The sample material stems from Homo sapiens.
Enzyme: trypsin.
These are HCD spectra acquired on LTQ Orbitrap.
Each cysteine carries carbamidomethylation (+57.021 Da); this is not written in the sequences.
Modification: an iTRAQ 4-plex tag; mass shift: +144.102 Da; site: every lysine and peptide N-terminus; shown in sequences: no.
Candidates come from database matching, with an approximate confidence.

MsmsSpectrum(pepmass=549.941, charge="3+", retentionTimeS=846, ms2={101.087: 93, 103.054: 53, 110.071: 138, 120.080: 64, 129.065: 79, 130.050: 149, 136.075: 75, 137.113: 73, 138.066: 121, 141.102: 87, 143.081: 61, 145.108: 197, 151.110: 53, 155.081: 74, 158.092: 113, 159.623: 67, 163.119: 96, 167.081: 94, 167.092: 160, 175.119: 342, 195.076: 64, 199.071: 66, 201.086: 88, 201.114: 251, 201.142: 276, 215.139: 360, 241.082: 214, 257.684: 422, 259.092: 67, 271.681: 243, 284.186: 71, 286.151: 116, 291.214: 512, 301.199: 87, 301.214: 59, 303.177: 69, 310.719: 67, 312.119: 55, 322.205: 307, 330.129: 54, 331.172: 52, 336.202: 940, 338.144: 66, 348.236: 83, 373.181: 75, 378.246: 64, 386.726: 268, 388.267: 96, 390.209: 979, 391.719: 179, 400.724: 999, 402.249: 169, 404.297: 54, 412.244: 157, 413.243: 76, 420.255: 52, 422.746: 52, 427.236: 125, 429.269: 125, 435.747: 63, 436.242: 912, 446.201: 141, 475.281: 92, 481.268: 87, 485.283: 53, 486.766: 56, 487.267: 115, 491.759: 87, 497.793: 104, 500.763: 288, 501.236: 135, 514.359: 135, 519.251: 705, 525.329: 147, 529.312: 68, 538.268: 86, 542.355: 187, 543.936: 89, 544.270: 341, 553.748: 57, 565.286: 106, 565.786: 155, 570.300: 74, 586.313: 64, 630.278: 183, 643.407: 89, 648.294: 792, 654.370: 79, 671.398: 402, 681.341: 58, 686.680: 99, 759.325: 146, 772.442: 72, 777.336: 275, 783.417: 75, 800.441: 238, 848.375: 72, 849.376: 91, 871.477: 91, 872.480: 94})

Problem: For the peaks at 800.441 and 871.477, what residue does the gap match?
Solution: The two peaks differ by 71.036; this matches alanine (A), residue mass 71.037.

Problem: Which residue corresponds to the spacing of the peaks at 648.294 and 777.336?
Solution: Delta = 129.042; match: glutamate (E) (residue mass 129.043).

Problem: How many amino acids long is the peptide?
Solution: Peptide length = 12 residues.

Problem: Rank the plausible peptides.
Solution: RQLEEAEEESQR (0.99)

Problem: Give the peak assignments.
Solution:
400.724,b5++
390.209,y3
336.202,b4++
436.242,b6++
648.294,y5
519.251,y4
671.398,b4
215.139,b2++
175.119,y1
544.270,p-NH3+++
500.763,b7++
777.336,y6
271.681,b3++
800.441,b5
241.082,int. EE-H2O
145.108,whole tag
542.355,b3
630.278,y5-H2O
391.719,b5-H2O++
412.244,b2-NH3
525.329,b3-NH3
759.325,y6-H2O
514.359,a3
501.236,y4-H2O
427.236,b6-H2O++
429.269,b2
286.151,y2-NH3
158.092,y1-NH3
565.286,b8++
872.480,b6 M+1
871.477,b6
543.936,p-H2O+++
201.086,int. EA
491.759,b7-H2O++
654.370,b4-NH3
783.417,b5-NH3
373.181,y3-NH3
772.442,a5
848.375,y7
303.177,y2
259.092,int. EE
301.214,b1
312.119,int. EEA-H2O
330.129,int. EEA
151.110,b1++

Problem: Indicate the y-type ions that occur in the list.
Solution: y1, y2, y3, y4, y5, y6 and y7.

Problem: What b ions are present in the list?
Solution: b1, b2, b3, b4, b5, b6, b7 and b8.

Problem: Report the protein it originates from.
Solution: Myosin-11 (MYH11, P35749), residues 1884 to 1895.